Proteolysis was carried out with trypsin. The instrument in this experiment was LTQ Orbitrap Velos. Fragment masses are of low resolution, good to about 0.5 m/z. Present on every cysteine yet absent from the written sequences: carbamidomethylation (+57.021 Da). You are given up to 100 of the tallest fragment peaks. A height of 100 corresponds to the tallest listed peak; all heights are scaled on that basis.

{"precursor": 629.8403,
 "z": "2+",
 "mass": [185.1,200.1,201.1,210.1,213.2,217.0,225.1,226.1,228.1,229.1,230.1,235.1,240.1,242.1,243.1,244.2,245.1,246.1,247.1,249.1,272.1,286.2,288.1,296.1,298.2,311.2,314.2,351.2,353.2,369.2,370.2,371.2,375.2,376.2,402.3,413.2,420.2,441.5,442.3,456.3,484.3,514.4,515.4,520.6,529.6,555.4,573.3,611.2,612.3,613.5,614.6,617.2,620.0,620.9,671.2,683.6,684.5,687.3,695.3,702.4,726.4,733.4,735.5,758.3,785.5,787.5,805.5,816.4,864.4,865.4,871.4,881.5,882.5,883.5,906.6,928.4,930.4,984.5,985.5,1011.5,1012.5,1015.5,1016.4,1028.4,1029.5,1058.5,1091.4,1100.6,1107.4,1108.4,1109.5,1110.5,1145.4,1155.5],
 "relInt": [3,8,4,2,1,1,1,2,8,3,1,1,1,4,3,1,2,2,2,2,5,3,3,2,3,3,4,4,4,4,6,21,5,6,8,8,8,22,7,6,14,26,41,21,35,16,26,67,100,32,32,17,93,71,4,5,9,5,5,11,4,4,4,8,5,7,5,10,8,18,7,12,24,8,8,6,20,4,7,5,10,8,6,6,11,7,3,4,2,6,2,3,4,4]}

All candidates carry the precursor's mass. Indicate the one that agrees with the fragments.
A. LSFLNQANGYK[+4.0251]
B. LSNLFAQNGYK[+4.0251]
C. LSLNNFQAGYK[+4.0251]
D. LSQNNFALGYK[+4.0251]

(D)
Matched fragment ions of the b and y series: 10 for A, 10 for B, 9 for C and 13 for D.

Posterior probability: 99%
Fragment ions: {"529.6": "y9++", "573.3": "y10++", "371.2": "y3", "930.4": "y8", "555.4": "y5", "484.3": "y4", "702.4": "y6", "816.4": "y7", "758.3": "b7-NH3", "871.4": "b8-NH3", "1058.5": "y9", "928.4": "b9-NH3", "1108.4": "b10", "687.3": "b6-NH3", "353.2": "y3-H2O", "201.1": "b2", "314.2": "y2", "1091.4": "b10-NH3", "311.2": "b3-H2O", "296.1": "y2-H2O", "1109.5": "b10 isotope"}